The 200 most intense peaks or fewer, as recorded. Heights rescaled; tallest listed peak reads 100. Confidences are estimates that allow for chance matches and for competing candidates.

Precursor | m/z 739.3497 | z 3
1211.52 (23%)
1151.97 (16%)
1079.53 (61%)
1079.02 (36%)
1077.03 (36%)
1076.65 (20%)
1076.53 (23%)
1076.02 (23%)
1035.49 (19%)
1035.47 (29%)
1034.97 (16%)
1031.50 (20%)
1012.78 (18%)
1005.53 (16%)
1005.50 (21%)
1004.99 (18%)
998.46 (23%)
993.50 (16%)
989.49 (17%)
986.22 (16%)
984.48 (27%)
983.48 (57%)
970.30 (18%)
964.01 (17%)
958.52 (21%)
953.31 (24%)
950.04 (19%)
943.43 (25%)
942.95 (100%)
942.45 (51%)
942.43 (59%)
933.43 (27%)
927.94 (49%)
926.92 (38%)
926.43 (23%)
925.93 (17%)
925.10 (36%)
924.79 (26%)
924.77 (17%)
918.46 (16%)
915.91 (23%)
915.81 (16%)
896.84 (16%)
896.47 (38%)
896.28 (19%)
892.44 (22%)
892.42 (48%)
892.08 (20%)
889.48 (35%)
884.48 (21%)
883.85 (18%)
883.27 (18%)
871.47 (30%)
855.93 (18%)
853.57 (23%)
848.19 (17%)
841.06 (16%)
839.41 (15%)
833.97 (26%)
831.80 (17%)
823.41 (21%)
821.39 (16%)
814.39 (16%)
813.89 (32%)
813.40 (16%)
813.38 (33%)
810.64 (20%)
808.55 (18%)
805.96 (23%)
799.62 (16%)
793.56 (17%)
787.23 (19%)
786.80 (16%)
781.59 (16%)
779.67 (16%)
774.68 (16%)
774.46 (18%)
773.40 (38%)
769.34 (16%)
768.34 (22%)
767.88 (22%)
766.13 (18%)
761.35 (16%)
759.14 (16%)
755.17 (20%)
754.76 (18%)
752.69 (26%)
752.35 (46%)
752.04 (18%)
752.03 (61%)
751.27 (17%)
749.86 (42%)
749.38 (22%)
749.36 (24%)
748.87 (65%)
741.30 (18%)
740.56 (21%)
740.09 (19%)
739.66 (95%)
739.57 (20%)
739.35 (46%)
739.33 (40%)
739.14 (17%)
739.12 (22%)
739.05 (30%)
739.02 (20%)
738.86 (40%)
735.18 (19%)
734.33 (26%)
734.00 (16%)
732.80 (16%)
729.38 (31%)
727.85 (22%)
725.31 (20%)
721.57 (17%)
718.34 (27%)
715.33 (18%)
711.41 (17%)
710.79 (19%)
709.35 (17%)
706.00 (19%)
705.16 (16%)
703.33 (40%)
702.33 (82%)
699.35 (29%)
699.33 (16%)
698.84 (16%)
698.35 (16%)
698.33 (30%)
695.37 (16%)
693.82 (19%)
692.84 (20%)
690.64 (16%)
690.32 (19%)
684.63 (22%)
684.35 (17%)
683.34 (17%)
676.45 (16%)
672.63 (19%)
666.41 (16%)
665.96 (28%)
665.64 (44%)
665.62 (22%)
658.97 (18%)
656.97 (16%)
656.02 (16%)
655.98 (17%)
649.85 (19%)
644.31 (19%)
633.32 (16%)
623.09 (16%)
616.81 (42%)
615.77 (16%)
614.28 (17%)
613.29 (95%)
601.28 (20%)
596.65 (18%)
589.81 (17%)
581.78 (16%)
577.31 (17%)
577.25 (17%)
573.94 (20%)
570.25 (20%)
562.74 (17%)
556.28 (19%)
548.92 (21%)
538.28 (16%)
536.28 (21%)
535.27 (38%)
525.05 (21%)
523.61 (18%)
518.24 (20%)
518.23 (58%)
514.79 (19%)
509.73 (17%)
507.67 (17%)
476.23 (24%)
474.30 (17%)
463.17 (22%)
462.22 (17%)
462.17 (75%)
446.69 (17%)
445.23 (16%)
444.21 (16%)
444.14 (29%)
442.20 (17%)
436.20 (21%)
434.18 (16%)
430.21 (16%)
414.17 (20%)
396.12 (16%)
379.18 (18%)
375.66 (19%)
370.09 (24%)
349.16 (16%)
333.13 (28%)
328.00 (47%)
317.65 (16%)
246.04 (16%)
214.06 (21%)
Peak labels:
942.95  y16++
613.29  y5
462.17  b4
748.87  y13++
892.42  y8
616.81  y11++
813.38  y14++
698.33  y12++ or b12++
333.13  b3
1211.52  b10
1005.50  y9
379.18  y3
614.28  y5 M+1
821.39  y7 or b7
1034.97  y18++
Matches: {"FGQEEETYNIIAAHAYFGR": 0.99}
PTMs: none
Formula: C101H142N26O31
Precursor error: -2.8 ppm
Intensity explained: 13%
Source protein: Photosystem II protein D1 (psbA, P06631)
Position in protein: 240-258
Neutral mass: 2215.027 Da
Residues the ladder does not order: G2-Q3, T7-Y8, N9-I10, A12-H14, A15-Y16, F17-R19

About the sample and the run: Species of origin: Euglena gracilis. Proteolysis was carried out with trypsin. MS2 resolution: low (0.5 m/z tolerance).